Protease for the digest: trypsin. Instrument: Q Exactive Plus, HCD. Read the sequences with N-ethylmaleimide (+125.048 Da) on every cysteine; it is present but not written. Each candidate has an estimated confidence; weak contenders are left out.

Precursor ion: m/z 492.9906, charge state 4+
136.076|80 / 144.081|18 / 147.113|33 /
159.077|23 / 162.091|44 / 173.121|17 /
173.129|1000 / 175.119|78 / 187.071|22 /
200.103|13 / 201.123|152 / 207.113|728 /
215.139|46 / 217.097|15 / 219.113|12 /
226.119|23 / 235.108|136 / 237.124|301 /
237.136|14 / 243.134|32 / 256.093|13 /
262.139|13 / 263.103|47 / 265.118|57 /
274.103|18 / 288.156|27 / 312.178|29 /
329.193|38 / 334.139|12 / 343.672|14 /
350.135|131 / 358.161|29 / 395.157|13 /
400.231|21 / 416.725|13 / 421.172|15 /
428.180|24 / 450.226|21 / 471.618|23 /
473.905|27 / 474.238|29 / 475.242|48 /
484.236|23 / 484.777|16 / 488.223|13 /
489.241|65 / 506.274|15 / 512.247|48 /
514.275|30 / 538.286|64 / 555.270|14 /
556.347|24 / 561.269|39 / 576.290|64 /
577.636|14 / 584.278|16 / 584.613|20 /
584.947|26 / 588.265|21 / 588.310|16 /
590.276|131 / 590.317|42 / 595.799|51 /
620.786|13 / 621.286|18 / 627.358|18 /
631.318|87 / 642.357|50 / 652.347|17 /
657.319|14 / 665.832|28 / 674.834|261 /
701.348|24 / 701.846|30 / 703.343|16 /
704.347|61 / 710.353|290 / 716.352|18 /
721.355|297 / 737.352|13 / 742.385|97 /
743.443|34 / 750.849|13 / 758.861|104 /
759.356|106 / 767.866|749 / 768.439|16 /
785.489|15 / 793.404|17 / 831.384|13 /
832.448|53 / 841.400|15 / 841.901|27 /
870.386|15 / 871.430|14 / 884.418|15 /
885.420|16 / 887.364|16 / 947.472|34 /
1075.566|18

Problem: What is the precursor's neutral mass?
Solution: (m/z − 1.00728) × 4 = 1967.933 Da.

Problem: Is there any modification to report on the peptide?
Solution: None to report.

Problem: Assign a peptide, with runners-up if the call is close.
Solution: SISFDASADKDKQTYHR - 99%

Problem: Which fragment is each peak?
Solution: 175.119 y1, 312.178 y2, 475.242 y3, 576.290 y4, 704.347 y5, 832.448 y6, 416.725 y6++, 947.472 y7, 474.238 y7++, 1075.566 y8, 538.286 y8++, 595.799 y9++, 631.318 y10++, 674.834 y11++, 450.226 y11+++, 710.353 y12++, 473.905 y12+++, 767.866 y13++, 512.247 y13+++, 841.400 y14++, 561.269 y14+++, 590.276 y15+++, 201.123 b2, 288.156 b3, 621.286 b6, 343.672 y5-H2O++, 665.832 y11-H2O++, 701.348 y12-H2O++, 701.846 y12-NH3++, 758.861 y13-H2O++, 759.356 y13-NH3++, 173.129 a2, 159.077 int. AS, 187.071 int. DA, 207.113 int. SF-CO, 217.097 int. SF-H2O, 235.108 int. SF, 237.124 int. TY-CO, 256.093 int. DAS-H2O, 263.103 int. FD, 265.118 int. TY, 274.103 int. DAS, 334.139 int. FDA, 350.135 int. SFD, 421.172 int. SFDA, 136.076 immonium Y, 841.901 y14++ iso1